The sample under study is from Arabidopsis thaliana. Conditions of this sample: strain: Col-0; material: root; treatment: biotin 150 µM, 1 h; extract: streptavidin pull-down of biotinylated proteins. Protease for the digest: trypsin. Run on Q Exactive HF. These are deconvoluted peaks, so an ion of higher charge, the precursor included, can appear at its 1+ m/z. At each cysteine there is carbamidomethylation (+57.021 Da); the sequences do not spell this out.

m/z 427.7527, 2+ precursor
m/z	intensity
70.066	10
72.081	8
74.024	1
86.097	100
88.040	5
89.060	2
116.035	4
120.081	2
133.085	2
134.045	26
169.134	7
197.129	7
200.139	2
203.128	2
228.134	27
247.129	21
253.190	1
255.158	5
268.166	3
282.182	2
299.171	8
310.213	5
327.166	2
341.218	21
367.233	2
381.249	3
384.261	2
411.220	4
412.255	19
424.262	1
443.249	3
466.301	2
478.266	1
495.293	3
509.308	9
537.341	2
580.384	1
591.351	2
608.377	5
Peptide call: INIAPVLD
Estimated confidence: 99%
PTMs: none
Monoisotopic mass: 853.4909 Da
Precursor error: -0.1 ppm
Intensity explained: 90%
Bond coverage: 6 of 7
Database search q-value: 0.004
Peptide ends: one end was not made by the enzyme
Residues the ladder does not order: I1-N2
Fragment assignments: 70.066 -> imm. P, 72.081 -> imm. V, 86.097 -> imm. L/I, 88.040 -> imm. D, 116.035 -> y1-H2O+, 134.045 -> y1+, 169.134 -> PV-CO internal, 197.129 -> PV internal, 200.139 -> a2+, 228.134 -> b2+, 247.129 -> y2+, 268.166 -> APV internal, 282.182 -> IAP internal, 299.171 -> NIA internal, 310.213 -> PVL internal, 341.218 -> b3+, 381.249 -> IAPV internal, 384.261 -> a4+, 412.255 -> b4+, 443.249 -> y4+, 509.308 -> b5+, 580.384 -> a6+, 591.351 -> b6-NH3+, 608.377 -> b6+